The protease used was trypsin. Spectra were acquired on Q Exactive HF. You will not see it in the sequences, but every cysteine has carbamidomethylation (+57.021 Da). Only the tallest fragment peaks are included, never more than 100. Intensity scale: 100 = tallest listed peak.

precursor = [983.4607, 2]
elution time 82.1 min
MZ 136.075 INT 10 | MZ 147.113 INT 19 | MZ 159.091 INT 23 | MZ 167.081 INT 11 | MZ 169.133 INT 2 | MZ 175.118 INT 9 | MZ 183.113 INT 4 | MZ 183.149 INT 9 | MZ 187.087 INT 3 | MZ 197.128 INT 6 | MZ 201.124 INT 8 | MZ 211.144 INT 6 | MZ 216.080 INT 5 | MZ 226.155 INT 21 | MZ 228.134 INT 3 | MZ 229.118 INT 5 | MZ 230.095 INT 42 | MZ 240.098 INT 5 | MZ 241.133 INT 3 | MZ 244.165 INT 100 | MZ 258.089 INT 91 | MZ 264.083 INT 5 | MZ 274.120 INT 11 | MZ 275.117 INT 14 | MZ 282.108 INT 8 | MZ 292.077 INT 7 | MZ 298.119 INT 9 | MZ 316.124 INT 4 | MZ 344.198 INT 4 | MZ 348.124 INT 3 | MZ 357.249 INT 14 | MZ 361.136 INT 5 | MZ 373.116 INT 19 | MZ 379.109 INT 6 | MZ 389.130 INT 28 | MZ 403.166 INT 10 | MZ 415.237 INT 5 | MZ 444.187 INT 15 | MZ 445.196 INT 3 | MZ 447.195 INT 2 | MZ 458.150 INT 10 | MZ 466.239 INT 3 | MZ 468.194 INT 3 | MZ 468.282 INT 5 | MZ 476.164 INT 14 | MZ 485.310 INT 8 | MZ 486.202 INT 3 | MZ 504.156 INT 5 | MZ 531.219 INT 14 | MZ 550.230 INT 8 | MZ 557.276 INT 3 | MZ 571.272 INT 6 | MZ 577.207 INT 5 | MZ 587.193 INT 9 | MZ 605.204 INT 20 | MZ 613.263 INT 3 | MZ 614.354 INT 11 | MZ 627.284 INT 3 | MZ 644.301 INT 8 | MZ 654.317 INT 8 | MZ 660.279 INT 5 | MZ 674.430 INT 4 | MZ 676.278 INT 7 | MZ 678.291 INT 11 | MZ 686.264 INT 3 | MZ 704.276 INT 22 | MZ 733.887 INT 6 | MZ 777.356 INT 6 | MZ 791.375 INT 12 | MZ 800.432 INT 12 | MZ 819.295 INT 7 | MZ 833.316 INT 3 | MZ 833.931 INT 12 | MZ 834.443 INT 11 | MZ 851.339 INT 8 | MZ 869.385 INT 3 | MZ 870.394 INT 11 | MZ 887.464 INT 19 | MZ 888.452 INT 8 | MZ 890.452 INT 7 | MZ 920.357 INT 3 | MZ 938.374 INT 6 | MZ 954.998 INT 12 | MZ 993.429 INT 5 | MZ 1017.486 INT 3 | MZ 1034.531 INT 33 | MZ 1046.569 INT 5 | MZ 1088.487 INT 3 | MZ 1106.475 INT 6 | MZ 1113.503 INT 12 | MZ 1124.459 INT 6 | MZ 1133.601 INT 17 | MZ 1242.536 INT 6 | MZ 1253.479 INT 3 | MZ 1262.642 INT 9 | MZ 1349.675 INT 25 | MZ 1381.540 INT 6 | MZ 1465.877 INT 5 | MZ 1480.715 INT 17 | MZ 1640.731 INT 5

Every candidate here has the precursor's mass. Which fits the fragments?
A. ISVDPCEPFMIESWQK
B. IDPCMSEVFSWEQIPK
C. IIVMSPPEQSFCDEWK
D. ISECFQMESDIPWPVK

Candidate B: IDPCMSEVFSWEQIPK. Matching the b and y ions to the spectrum gives 2 for A, 17 for B, 2 for C and 2 for D.

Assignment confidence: high, 99%
Peak labels:
mz,ion
147.113,y1
159.091,imm(W)
201.124,a2
226.155,y2-H2O
229.118,b2
244.165,y2
348.124,internal MSE
357.249,y3
373.116,internal DPC
379.109,internal CMS
389.130,internal PCM
444.187,internal WEQ
468.194,b4-H2O
468.282,y4-NH3
476.164,internal PCMS
485.310,y4
486.202,b4
504.156,internal DPCM
531.219,internal SWEQ
550.230,internal FSWE
605.204,internal PCMSE
614.354,y5
676.278,a6
686.264,b6-H2O
704.276,b6
800.432,y6
833.316,b7
887.464,y7
1034.531,y8
1133.601,y9
1262.642,y10
1349.675,y11
1480.715,y12
1640.731,y13